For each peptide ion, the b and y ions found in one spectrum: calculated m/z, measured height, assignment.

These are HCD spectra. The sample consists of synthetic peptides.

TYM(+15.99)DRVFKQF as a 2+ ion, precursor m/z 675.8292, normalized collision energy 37
166.086 : 9999 <y(1)>
265.118 : 6332 <b(2)>
294.145 : 5068 <y(2)>
422.240 : 4240 <y(3)>
543.774 : 1636 <y(8)++>
593.290 : 3840 <b(9)++>
683.282 : 7006 <b(5)>
782.350 : 4174 <b(6)>
824.478 : 3508 <y(6)>
929.419 : 9716 <b(7)>
939.505 : 3952 <y(7)>
1057.514 : 8354 <b(8)>
1086.540 : 1931 <y(8)>
1185.572 : 1412 <b(9)>

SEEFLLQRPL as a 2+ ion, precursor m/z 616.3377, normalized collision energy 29
132.102 : 39 <y(1)>
217.082 : 7944 <b(2)>
229.155 : 3498 <y(2)>
313.703 : 149 <y(5)++>
346.124 : 6337 <b(3)>
370.245 : 220 <y(6)++>
385.256 : 3781 <y(3)>
443.779 : 150 <y(7)++>
493.193 : 2313 <b(4)>
502.264 : 121 <b(8)++>
508.300 : 105 <y(8)++>
513.314 : 6977 <y(4)>
550.790 : 24 <b(9)++>
606.277 : 1203 <b(5)>
626.398 : 9999 <y(5)>
719.361 : 291 <b(6)>
739.482 : 6157 <y(6)>
847.420 : 55 <b(7)>
886.551 : 4353 <y(7)>
1003.521 : 1473 <b(8)>
1015.594 : 2734 <y(8)>

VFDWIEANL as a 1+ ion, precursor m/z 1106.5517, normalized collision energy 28
246.145 : 1047 <y(2)>
247.144 : 1218 <b(2)>
317.182 : 756 <y(3)>
362.171 : 9335 <b(3)>
446.225 : 838 <y(4)>
548.250 : 9999 <b(4)>
559.309 : 750 <y(5)>
661.334 : 7094 <b(5)>
790.377 : 4689 <b(6)>
861.414 : 3518 <b(7)>
975.457 : 1224 <b(8)>

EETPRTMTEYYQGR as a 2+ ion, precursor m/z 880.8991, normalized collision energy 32
175.119 : 2754 <y(1)>
259.092 : 2776 <b(2)>
360.199 : 1918 <y(3)>
686.326 : 6630 <y(5)>
701.333 : 4633 <y(11)++>
751.856 : 9999 <y(12)++>
815.368 : 1930 <y(6)>
816.378 : 7841 <y(13)++>
916.416 : 3017 <y(7)>
1047.456 : 3117 <y(8)>
1075.472 : 5493 <b(9)>
1148.504 : 5844 <y(9)>
1401.599 : 2351 <b(11)>

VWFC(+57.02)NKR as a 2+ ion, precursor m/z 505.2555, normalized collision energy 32
175.119 : 925 <y(1)>
286.155 : 2025 <b(2)>
303.214 : 195 <y(2)>
362.682 : 1328 <y(5)++>
417.257 : 411 <y(3)>
455.721 : 2885 <y(6)++>
577.287 : 2571 <y(4)>
724.356 : 9999 <y(5)>
910.435 : 1459 <y(6)>

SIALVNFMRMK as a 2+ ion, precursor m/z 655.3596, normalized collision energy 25
147.113 : 1017 <y(1)>
201.123 : 3618 <b(2)>
272.160 : 7367 <b(3)>
278.153 : 754 <y(2)>
385.245 : 4111 <b(4)>
413.707 : 207 <y(6)++>
434.254 : 1050 <y(3)>
463.241 : 638 <y(7)++>
484.313 : 1203 <b(5)>
516.787 : 463 <b(9)++>
519.783 : 3535 <y(8)++>
555.302 : 9999 <y(9)++>
565.295 : 1557 <y(4)>
598.356 : 238 <b(6)>
611.844 : 363 <y(10)++>
712.363 : 1817 <y(5)>
745.424 : 347 <b(7)>
826.406 : 8324 <y(6)>
876.465 : 150 <b(8)>
925.475 : 6987 <y(7)>
1032.566 : 851 <b(9)>
1038.559 : 1965 <y(8)>
1109.596 : 4233 <y(9)>
1163.606 : 709 <b(10)>

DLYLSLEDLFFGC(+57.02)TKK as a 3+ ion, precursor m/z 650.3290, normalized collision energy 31
147.113 : 914 <y(1)>
229.118 : 4755 <b(2)>
275.208 : 410 <y(2)>
376.255 : 592 <y(3)>
392.182 : 2776 <b(3)>
444.226 : 121 <y(7)++>
500.768 : 291 <y(8)++>
505.266 : 148 <b(4)>
536.286 : 655 <y(4)>
558.281 : 1603 <y(9)++>
593.308 : 3254 <y(5)>
622.803 : 2246 <y(10)++>
679.345 : 2417 <y(11)++>
722.861 : 9999 <y(12)++>
740.376 : 5053 <y(6)>
779.403 : 6601 <y(13)++>
834.424 : 359 <b(7)>
860.934 : 6020 <y(14)++>
887.444 : 5302 <y(7)>
949.451 : 146 <b(8)>
1000.528 : 2422 <y(8)>
1115.555 : 3864 <y(9)>
1244.598 : 3322 <y(10)>
1357.682 : 918 <y(11)>
1444.714 : 1550 <y(12)>

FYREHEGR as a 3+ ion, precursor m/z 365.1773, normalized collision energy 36
175.119 : 9999 <y(1)>
181.095 : 156 <y(3)++>
232.140 : 6508 <y(2)>
249.625 : 948 <y(4)++>
311.139 : 187 <b(2)>
361.183 : 3816 <y(3)>
392.196 : 1258 <y(6)++>
467.240 : 1260 <b(3)>
473.728 : 3872 <y(7)++>
498.242 : 2455 <y(4)>
627.284 : 2629 <y(5)>